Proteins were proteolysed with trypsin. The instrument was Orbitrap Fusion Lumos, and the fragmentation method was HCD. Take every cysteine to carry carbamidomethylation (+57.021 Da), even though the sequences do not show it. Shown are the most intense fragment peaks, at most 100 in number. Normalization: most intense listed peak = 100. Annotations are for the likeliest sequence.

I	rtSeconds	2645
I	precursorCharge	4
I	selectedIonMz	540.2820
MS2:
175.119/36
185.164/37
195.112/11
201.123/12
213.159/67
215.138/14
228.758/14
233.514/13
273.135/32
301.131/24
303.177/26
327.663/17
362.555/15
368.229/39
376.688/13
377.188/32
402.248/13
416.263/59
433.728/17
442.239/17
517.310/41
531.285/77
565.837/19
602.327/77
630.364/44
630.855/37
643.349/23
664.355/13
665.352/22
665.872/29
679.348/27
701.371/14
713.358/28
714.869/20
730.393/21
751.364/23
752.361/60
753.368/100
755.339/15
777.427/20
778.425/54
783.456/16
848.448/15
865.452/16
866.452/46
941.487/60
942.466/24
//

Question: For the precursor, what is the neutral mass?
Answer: In daltons, 2157.099, from (m/z − 1.00728) × 4.

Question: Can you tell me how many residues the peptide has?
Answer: The peptide is 18 residues long.

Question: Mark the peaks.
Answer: 175.119 is y1; 303.177 is y2; 416.263 is y3; 531.285 is y4; 602.327 is y5; 730.393 is y6; 679.348 is b11(2+); 714.869 is b12(2+); 713.358 is y6-NH3; 517.310 is b9-H3PO4(2+); 565.837 is b10-H3PO4(2+); 630.364 is b11-H3PO4(2+); 665.872 is b12-H3PO4(2+)

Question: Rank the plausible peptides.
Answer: KLQLERPVS[+79.9663]PEAQADLQR
Confidence: firm

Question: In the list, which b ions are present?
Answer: b11 and b12.

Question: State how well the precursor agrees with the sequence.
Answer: The theoretical m/z is 540.2809, which gives an error of +2.1 ppm.

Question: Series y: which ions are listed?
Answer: y1, y2, y3, y4, y5 and y6.